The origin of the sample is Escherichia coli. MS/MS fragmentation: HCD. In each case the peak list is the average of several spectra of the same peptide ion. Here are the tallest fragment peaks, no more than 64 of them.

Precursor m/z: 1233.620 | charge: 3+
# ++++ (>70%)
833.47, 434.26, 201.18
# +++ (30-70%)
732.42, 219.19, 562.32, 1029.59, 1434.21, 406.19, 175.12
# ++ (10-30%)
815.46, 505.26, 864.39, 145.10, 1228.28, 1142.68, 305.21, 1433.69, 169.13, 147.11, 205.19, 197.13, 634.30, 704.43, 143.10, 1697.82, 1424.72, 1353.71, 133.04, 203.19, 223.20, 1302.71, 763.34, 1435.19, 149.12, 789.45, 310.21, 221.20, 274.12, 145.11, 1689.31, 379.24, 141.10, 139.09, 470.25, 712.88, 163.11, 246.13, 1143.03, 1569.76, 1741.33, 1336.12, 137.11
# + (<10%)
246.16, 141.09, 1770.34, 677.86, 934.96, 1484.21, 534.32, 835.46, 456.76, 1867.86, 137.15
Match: (+304.21)-EQGLTPVLC(+57.02)IGETEAENEAGK(+304.21)TEEVC(+57.02)AR
Chance of being right: 0.99
Other contenders: -
Elemental formula: C140[13C]14H256N42[15N]2O56S2; Monoisotopic mass: 3697.8389 Da; Explained intensity: 60%; Species: Escherichia coli; Stretches of unproven order: G3-L4, P6-V7, I10-E18, G20-K21
Identified fragments: y(1) 175.12 | y(2) 246.16 | y(3) 406.19 | y(4) 505.26 | y(5) 634.30 | y(6) 763.34 | y(7) 864.39 | y(9) 1353.71 | y(10)²⁺ 712.88 | y(23)²⁺ 1433.69 | y(24)²⁺ 1484.21 | b(1) 434.26 | b(2) 562.32 | b(4) 732.42 | b(5) 833.47 | b(7) 1029.59 | b(8) 1142.68 | b(9) 1302.71 | b(5)-H2O 815.46 | a(2) 534.32 | a(4) 704.43 | internal PV-CO 169.13 | internal PV 197.13 | internal LC(+57.02)-CO 246.13 | internal LC(+57.02) 274.12 | internal PVL 310.21 | internal PVLC(+57.02) 470.25 | immonium C(cam) 133.04 | intact tag 305.21 | y(23)²⁺ 13C 1434.21